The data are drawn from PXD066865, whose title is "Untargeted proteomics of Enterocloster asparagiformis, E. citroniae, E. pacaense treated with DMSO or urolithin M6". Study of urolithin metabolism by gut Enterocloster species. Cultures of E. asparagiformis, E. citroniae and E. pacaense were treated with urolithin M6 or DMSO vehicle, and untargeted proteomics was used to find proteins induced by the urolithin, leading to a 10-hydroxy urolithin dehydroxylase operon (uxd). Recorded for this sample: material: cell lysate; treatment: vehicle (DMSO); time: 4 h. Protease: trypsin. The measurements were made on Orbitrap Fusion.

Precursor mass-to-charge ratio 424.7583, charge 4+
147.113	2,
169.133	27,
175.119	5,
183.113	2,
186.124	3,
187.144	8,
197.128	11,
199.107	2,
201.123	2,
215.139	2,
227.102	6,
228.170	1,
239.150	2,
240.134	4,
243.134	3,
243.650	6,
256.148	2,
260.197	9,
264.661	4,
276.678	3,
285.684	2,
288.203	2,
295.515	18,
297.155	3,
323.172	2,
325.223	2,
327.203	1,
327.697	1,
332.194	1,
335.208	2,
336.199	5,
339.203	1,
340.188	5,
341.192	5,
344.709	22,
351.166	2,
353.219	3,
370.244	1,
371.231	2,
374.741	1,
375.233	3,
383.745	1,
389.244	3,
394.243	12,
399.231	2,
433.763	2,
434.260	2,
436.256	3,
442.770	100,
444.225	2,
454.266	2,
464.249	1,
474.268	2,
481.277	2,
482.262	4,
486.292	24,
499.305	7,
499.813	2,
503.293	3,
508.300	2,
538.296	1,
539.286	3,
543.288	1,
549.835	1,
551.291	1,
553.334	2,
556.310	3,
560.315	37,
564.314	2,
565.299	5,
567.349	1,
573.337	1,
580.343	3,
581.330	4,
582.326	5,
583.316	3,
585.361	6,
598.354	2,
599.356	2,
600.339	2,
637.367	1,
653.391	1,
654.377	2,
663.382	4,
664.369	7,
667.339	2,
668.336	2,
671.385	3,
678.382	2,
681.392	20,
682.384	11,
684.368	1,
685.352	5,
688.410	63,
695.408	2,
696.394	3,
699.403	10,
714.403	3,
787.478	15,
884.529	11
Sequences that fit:
1. QKIEVTIPVKGNTIR (almost certain)
Modified residues: none
Chemical formula: C75H134N22O22
Precursor error: -0.1 ppm
Matched intensity: 70%
Assignments: 442.770 is y8^2; 688.410 is y6; 560.315 is y5; 169.133 is internal PV-CO; 344.709 is y6^2; 681.392 is b6-H2O; 295.515 is y8^3; 787.478 is y7; 394.243 is y7^2; 197.128 is internal PV; 884.529 is y8; 699.403 is b6; 187.144 is internal TI-CO; 499.305 is y9^2; 175.119 is y1; 336.199 is y6-NH3^2; 240.134 is b2-NH3; 581.330 is b5-NH3; 482.262 is b4-NH3; 243.134 is internal IE; 671.385 is y6-NH3; 353.219 is b3-NH3; 186.124 is y3-H2O^2; 503.293 is y4; 696.394 is b13-NH3^2; 580.343 is b5-H2O; 201.123 is internal VT; 288.203 is y2; 325.223 is internal PVK; 183.113 is internal VT-H2O; 215.139 is internal TI; 239.150 is b2-H2O; 434.260 is y8-NH3^2; 481.277 is b4-H2O; 371.231 is internal KIE; 598.354 is b5; 433.763 is y8-H2O^2; 228.170 is internal VK; 543.288 is y5-NH3; 370.244 is b3; 549.835 is y10^2
Looks chimeric with: GKEQIEVPELK, 3+, precursor 423.91. Ions: 147.113 is y1; 260.197 is y2; 486.292 is y4; 556.310 is b5; 585.361 is y5; 685.352 is b6; 714.403 is y6